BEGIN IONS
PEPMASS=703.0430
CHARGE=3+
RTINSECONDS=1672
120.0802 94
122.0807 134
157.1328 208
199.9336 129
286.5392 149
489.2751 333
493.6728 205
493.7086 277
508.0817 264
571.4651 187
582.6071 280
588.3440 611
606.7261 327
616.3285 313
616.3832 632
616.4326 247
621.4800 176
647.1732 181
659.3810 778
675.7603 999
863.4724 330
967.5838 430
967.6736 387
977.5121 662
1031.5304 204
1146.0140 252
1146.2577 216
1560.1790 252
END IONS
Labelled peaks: y4 at 489.2751, y5 at 588.3440, y6 at 659.3810, y8 at 863.4724, y9 at 977.5121, b11 at 1031.5304, a2 at 157.1328, F immonium at 120.0802
Call: AIGGSTKDTSLVNGFAVNVTR
ID confidence: 0.90
Modifications: none
Molecular formula: C90H151N27O31
Calculated monoisotopic mass: 2106.1069 Da
Mass error: +0.1 ppm
Share of listed intensity explained: 35%
Cleavages seen: 6 of 20
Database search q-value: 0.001
Protein: TCP-1 chaperonin subunit alpha (SS50377_12985, V6M1G6)
Residues: 202-222
Protein's organism: Spironucleus salmonicida
Neutral mass: 2106.107 Da
Residues the ladder does not order: A1-L11, G14-F15, N18-R21

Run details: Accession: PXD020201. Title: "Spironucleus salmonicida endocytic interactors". The sample analysed here came from Spironucleus salmonicida. For digestion, trypsin was used. What were the spectra measured on? Orbitrap Fusion Lumos.